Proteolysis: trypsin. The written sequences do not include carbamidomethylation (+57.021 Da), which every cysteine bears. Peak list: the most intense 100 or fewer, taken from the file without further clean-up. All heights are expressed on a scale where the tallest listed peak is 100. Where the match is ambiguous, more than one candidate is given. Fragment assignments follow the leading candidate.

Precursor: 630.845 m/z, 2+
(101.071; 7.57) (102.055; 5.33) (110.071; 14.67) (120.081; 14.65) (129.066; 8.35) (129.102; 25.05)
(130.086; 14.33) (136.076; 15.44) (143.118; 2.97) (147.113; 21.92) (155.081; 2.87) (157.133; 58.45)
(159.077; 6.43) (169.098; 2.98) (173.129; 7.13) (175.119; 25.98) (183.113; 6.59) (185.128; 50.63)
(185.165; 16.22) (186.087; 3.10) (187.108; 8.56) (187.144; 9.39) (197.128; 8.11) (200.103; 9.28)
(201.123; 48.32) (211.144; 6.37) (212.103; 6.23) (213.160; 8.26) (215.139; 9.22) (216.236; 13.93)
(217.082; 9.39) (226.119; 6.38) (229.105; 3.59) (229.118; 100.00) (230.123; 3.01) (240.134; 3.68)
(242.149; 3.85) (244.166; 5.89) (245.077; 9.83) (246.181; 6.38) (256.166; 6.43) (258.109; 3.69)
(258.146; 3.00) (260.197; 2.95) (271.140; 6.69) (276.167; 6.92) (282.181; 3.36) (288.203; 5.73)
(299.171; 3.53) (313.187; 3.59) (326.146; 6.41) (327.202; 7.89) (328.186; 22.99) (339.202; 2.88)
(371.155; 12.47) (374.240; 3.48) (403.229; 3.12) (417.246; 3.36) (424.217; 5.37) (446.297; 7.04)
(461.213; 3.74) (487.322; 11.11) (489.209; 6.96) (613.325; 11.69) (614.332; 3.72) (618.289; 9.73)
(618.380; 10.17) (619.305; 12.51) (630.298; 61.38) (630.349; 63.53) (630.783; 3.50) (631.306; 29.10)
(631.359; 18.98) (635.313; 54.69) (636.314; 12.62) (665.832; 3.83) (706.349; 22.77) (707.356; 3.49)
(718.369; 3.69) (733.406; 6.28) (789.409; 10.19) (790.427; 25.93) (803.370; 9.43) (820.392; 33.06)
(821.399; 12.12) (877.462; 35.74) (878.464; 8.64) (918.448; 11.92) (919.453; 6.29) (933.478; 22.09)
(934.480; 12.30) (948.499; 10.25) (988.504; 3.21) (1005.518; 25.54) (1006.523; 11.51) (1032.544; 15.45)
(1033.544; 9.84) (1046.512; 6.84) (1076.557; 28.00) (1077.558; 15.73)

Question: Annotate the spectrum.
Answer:
y1	147.11
y2	246.18
y4	446.30
y6	618.38
y7	733.41
y8	790.43
y9	877.46
y10	948.50
y11	1005.52
y12	1076.56
b2	185.13
b3	256.17
b4	313.19
y1-H2O	129.10
y1-NH3	130.09
a2	157.13
int. AGA	200.10
int. LAG	242.15
y9 isotope	878.46
y11 isotope	1006.52
y12 isotope	1077.56

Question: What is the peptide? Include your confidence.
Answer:
1) ALAGASGDTASLVK (99%)

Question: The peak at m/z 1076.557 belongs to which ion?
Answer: m/z 1076.557 represents y12, namely the last 12 residues (AGASGDTASLVK), charge 1+.

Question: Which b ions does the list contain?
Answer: b2, b3 and b4.

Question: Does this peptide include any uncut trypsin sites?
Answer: None present.